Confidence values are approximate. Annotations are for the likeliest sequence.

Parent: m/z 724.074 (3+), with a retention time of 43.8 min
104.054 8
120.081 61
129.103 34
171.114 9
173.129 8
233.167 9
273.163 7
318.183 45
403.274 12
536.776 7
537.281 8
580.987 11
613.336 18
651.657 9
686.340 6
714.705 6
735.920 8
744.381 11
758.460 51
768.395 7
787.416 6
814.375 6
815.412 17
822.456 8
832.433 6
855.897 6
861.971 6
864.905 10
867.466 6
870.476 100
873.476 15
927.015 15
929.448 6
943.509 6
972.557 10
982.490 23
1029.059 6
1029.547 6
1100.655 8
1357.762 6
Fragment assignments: [(758.460, "y6"), (873.476, "y7 +D"), (972.557, "y8 +V"), (1100.655, "y9 +K"), (1357.762, "y11 +QE"), (735.920, "y12(2+) +L"), (870.476, "y15(2+) +PGD"), (927.015, "y16(2+) +L"), (1029.059, "y18(2+) +GF"), (171.114, "b2 +LG"), (318.183, "b3 +F"), (861.971, "y15-NH3(2+)"), (120.081, "Imm-F")]
Call: LGFLPGDLQEKVDPYLRPL
Confidence: 99%
Mods: none
Monoisotopic mass: 2169.1834 Da
Bonds covered: 10 of 18
Measured neutral mass: 2169.200 Da
Order not shown by the fragments: P5-D7, Q9-E10, P14-L19

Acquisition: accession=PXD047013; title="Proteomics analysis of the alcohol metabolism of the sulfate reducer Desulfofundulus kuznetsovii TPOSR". Sampled organism(s): Desulfofundulus sp. TPOSR. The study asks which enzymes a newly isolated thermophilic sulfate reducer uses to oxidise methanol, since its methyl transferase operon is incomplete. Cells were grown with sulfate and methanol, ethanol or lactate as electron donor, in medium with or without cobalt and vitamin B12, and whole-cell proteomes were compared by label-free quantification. Sample details: strain: TPOSR (DSM 110707); genome: GCF_011393055.1; material: cells; treatment: methanol (20 mM) as electron donor; time: mid-exponential phase. The protease used was trypsin. Mass spectrometer: Orbitrap Exploris 480. Fragmentation method: HCD.